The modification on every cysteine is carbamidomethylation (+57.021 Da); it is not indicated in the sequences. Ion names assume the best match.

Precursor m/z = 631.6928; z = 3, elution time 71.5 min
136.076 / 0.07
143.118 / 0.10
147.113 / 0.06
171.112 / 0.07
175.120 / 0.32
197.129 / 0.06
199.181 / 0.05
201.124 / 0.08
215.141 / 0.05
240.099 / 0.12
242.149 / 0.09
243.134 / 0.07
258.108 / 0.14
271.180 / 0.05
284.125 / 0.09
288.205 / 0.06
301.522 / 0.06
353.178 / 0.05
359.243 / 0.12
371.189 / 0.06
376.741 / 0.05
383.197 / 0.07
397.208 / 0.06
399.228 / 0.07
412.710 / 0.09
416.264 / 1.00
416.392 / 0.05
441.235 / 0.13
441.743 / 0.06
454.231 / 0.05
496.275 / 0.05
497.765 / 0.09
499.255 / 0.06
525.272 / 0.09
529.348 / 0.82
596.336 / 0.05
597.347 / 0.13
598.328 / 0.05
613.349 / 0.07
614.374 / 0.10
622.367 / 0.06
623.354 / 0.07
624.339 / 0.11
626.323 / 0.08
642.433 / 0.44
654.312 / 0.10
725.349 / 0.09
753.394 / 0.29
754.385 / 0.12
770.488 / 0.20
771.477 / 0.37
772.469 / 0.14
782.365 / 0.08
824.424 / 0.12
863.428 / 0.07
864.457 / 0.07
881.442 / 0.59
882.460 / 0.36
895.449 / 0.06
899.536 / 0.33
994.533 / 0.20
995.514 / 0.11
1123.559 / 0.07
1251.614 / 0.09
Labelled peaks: 416.264 (y4) | 529.348 (y5) | 881.442 (b10) | 642.433 (y6) | 771.477 (y7) | 899.536 (y8) | 175.120 (y1) | 994.533 (b11) | 258.108 (internal-QQ[+0.9840]) | 359.243 (y3) | 824.424 (b9) | 624.339 (b7) | 143.118 (internal-LG-CO) | 242.149 (internal-LQ) | 525.272 (internal-PADLGA) | 284.125 (internal-PAD) | 863.428 (b10-H2O) | 171.112 (internal-LG) | 243.134 (internal-Q[+0.9840]L) | 383.197 (b4) | 197.129 (b2) | 288.205 (y2) | 397.208 (internal-PADL) | 215.141 (internal-Q[+0.9840]L-CO) | 496.275 (b5) | 454.231 (internal-PADLG) | 271.180 (y2-NH3)
Candidate: VPADLGAEAGLQQ[+0.9840]LLGALR (prob. 65%); else VPADLGAEAGLQ[+0.9840]QLLGALR (prob. 35%)
Taxon: Homo sapiens

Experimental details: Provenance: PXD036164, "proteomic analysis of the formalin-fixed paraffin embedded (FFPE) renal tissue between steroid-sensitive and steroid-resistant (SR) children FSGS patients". This one is from Homo sapiens. Sample conditions: material: kidney biopsy, formalin-fixed paraffin-embedded; clinical group: focal segmental glomerulosclerosis (children). Proteins were subjected to digestion with trypsin. These are HCD spectra acquired on Q Exactive HF.